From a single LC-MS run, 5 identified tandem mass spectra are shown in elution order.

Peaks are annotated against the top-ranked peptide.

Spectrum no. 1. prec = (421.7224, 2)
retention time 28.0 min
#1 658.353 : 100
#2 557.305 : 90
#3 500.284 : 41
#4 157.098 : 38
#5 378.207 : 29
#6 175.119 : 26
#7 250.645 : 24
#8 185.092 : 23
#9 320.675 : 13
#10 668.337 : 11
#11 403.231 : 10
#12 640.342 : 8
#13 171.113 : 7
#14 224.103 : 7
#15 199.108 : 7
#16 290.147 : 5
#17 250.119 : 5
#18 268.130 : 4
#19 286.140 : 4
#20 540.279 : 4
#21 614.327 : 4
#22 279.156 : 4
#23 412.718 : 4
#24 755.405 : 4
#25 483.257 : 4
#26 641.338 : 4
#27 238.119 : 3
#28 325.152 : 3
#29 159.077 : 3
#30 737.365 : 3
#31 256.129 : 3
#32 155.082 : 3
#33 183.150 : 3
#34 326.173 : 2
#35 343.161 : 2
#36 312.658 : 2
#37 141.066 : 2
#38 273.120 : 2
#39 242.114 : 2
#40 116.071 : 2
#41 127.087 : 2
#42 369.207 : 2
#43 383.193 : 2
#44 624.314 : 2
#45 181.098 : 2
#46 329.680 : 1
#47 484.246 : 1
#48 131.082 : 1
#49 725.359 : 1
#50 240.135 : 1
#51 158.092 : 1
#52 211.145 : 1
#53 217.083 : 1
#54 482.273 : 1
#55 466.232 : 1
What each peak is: 175.119 is y1, 290.147 is y2, 403.231 is y3, 500.284 is y4, 250.645 is y4 2+, 557.305 is y5, 279.156 is y5 2+, 658.353 is y6, 329.680 is y6 2+, 755.405 is y7, 378.207 is y7 2+, 185.092 is b2, 286.140 is b3, 343.161 is b4, 158.092 is y1-NH3, 273.120 is y2-NH3, 482.273 is y4-H2O, 483.257 is y4-NH3, 540.279 is y5-NH3, 640.342 is y6-H2O, 320.675 is y6-H2O 2+, 268.130 is b3-H2O, 325.152 is b4-H2O, 157.098 is a2, 412.718 is p-H2O 2+, 127.087 is internal-GP-CO, 131.082 is internal-TG-CO, 141.066 is internal-TG-H2O, 155.082 is internal-GP, 159.077 is internal-TG, 171.113 is internal-PT-CO, 181.098 is internal-PT-H2O, 183.150 is internal-PL-CO, 199.108 is internal-PT, 211.145 is internal-PL, 238.119 is internal-PTG-H2O, 256.129 is internal-PTG, 326.173 is internal-PLD, 383.193 is internal-GPLD
Proposed peptide: SPTGPLDR
Conf.: confident, 99%
Alternatives: none
Modified residues: none | Molecular formula: C35H59N11O13

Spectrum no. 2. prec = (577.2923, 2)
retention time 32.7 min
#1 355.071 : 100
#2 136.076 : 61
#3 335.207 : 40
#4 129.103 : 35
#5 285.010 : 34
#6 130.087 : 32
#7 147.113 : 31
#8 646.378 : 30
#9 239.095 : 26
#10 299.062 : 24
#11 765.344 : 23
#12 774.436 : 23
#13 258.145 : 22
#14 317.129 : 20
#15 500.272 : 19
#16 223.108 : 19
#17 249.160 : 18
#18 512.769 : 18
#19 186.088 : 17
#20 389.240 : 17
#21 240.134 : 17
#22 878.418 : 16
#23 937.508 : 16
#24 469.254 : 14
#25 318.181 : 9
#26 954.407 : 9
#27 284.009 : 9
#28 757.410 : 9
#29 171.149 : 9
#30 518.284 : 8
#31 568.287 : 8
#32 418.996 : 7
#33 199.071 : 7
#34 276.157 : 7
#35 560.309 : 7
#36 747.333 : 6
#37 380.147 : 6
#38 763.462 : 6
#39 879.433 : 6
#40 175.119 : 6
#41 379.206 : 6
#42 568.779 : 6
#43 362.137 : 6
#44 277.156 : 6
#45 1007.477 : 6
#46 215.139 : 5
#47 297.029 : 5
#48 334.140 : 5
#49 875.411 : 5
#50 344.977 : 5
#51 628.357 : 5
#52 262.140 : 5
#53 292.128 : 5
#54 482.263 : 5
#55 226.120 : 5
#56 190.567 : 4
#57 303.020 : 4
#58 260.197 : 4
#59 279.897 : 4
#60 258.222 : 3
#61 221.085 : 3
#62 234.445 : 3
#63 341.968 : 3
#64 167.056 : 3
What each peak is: 147.113 is y1, 276.157 is y2, 389.240 is y3, 518.284 is y4, 646.378 is y5, 774.436 is y6, 937.508 is y7, 469.254 is y7 2+, 512.769 is y8 2+, 380.147 is b3, 765.344 is b6, 878.418 is b7, 1007.477 is b8, 129.103 is y1-H2O, 130.087 is y1-NH3, 258.145 is y2-H2O, 500.272 is y4-H2O, 757.410 is y6-NH3, 379.206 is y6-NH3 2+, 199.071 is b2-H2O, 362.137 is b3-H2O, 747.333 is b6-H2O, 568.287 is p-H2O 2+, 568.779 is p-NH3 2+, 292.128 is internal-YQ, 136.076 is immonium Y
Proposed peptide: [Acetyl]-SSYQKELEK
Conf.: confident, 99%
Alternatives: none
Modified residues: acetylation on the N-terminus | Molecular formula: C50H80N12O19

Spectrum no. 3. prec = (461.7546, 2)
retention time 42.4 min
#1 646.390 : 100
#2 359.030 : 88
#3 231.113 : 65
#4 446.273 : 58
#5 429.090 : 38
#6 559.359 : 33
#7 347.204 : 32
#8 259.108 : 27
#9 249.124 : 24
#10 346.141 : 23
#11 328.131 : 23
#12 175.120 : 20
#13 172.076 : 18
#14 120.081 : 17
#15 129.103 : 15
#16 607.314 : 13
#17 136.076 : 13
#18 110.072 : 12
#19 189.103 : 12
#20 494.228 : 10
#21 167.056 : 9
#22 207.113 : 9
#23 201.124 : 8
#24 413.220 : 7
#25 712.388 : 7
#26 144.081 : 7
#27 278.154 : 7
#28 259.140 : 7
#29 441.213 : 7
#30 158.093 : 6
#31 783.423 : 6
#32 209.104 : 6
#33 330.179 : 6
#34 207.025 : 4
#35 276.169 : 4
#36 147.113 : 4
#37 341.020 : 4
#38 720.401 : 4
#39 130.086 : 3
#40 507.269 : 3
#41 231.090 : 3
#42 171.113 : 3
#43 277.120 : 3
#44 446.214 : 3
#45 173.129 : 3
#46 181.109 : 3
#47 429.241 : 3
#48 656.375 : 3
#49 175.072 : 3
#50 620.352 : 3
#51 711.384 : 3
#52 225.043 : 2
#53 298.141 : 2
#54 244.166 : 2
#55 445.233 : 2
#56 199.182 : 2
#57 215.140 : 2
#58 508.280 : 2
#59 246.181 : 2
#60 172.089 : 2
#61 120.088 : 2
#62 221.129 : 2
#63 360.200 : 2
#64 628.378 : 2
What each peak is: 175.120 is y1, 276.169 is y2, 347.204 is y3, 446.273 is y4, 559.359 is y5, 646.390 is y6, 277.120 is b2, 158.093 is y1-NH3, 259.140 is y2-NH3, 330.179 is y3-NH3, 628.378 is y6-H2O, 259.108 is b2-H2O, 346.141 is b3-H2O, 249.124 is a2, 171.113 is internal-VA, 173.129 is internal-SL-CO, 201.124 is internal-SL, 120.081 is immonium F
Proposed peptide: [Acetyl]-SFSLVATR
Conf.: confident, 99%
Alternatives: none
Modified residues: acetylation on the N-terminus | Molecular formula: C41H67N11O13

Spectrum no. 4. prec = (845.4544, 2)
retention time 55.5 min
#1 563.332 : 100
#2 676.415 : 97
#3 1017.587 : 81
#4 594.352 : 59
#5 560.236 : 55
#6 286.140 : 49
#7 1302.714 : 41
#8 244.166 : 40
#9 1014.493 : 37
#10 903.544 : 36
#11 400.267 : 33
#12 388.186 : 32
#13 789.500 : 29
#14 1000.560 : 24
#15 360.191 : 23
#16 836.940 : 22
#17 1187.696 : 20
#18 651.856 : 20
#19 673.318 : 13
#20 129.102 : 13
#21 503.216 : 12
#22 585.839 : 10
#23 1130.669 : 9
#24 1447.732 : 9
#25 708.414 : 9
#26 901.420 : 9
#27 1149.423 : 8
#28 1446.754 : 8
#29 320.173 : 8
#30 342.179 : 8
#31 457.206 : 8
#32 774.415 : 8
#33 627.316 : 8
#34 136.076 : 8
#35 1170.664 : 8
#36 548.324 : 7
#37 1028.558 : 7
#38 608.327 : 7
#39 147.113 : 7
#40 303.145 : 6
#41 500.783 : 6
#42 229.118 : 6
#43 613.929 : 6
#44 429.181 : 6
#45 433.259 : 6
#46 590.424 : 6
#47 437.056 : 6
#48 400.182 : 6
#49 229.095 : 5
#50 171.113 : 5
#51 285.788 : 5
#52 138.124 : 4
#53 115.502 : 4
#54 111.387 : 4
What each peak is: 147.113 is y1, 244.166 is y2, 400.267 is y3, 563.332 is y4, 676.415 is y5, 789.500 is y6, 903.544 is y7, 1017.587 is y8, 1130.669 is y9, 1187.696 is y10, 594.352 is y10 2+, 1302.714 is y11, 388.186 is b3, 503.216 is b4, 560.236 is b5, 673.318 is b6, 1014.493 is b9, 129.102 is y1-H2O, 1000.560 is y8-NH3, 500.783 is y8-NH3 2+, 1170.664 is y10-NH3, 585.839 is y10-NH3 2+, 360.191 is a3, 836.940 is p-NH3 2+, 171.113 is internal-GL, 229.095 is internal-NN, 229.118 is internal-ID, 286.140 is internal-IDG, 320.173 is internal-YR, 342.179 is internal-LNN, 400.182 is internal-DGLN, 433.259 is internal-IYR, 136.076 is immonium Y
Proposed peptide: [Gln->pyro-Glu]-QYIDGLNNLIYRPK
Conf.: confident, 99%
Alternatives: none
Modified residues: cyclisation to pyroglutamate on the N-terminus | Molecular formula: C78H120N20O22

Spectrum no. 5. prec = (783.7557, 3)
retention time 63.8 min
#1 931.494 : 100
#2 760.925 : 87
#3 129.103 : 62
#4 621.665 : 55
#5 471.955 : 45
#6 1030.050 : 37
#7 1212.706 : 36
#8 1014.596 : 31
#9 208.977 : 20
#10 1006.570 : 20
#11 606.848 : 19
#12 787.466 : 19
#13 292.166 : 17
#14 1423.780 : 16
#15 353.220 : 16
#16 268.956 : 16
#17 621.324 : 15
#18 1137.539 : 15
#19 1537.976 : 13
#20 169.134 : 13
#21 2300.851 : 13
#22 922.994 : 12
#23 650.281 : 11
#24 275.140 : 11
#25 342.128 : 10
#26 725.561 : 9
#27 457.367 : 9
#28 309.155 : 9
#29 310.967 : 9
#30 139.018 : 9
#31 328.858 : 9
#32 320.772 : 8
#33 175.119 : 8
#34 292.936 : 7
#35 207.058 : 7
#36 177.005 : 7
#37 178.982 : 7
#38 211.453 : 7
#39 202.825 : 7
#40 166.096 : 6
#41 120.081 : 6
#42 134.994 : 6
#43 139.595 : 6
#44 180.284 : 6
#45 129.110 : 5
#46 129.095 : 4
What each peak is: 175.119 is y1, 787.466 is y6, 1014.596 is y8, 1212.706 is y10, 606.848 is y10 2+, 1423.780 is y12, 760.925 is y13 2+, 931.494 is y16 2+, 292.166 is b2, 1137.539 is b10, 275.140 is b2-NH3, 309.155 is internal-PPN, 342.128 is internal-PDE, 650.281 is internal-PDEPPN
Proposed peptide: YKPVPDEPPNPTNIEEILKR
Conf.: probable, 90%
Alternatives: none
Modified residues: none | Molecular formula: C106H169N27O33

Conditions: Origin (species): Homo sapiens. Peptides were produced with trypsin as the protease. Fragmentation type: HCD.